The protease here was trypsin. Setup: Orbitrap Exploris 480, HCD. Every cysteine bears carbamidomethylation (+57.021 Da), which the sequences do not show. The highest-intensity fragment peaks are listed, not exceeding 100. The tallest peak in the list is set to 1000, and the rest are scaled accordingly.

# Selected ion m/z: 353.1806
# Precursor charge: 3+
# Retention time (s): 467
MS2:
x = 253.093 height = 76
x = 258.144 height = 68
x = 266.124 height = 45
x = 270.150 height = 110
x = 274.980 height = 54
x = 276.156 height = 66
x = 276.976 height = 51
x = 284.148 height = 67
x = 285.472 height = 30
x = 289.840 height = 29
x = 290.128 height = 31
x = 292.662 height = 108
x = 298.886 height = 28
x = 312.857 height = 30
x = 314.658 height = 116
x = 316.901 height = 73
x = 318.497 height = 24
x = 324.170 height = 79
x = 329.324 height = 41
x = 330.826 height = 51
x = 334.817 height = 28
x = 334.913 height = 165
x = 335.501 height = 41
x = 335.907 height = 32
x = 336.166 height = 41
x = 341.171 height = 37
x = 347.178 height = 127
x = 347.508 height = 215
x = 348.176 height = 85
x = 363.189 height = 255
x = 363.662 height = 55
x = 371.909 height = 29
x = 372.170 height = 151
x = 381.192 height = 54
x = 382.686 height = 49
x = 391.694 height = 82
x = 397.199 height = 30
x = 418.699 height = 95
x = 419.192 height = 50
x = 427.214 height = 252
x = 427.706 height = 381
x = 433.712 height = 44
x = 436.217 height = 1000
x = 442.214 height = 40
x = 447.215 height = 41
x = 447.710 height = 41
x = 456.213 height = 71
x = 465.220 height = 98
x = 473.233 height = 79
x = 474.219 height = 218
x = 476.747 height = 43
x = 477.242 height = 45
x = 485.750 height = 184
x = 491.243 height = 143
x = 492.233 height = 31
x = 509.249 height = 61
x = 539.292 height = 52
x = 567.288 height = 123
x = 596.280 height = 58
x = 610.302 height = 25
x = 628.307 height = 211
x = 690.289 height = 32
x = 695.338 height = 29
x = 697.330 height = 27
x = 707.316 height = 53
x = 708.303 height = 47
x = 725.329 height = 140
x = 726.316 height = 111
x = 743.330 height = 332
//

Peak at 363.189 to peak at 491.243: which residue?
A difference of 128.054 is observed; it matches glutamine (Q), residue mass 128.059.

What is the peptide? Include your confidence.
- SVKDHQSEK: 0.99

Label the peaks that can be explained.
253.09 -> int DH, 258.14 -> y2-18, 266.12 -> int HQ, 276.16 -> y2, 284.15 -> b5(2+), 314.66 -> y5(2+), 324.17 -> y8(3+), 347.18 -> p-18(3+), 347.51 -> p-17(3+), 348.18 -> b6(2+), 363.19 -> y3, 363.66 -> y6-17(2+), 372.17 -> y6(2+), 382.69 -> b7-18(2+), 391.69 -> b7(2+), 427.21 -> y7-18(2+), 427.71 -> y7-17(2+), 436.22 -> y7(2+), 447.22 -> b8-18(2+), 447.71 -> b8-17(2+), 456.21 -> b8(2+), 473.23 -> y4-18, 474.22 -> y4-17, 476.75 -> y8-18(2+), 477.24 -> y8-17(2+), 485.75 -> y8(2+), 491.24 -> y4, 509.25 -> int KDHQ, 539.29 -> a5, 567.29 -> b5, 610.30 -> y5-18, 628.31 -> y5, 695.34 -> b6, 725.33 -> y6-18, 726.32 -> y6-17, 743.33 -> y6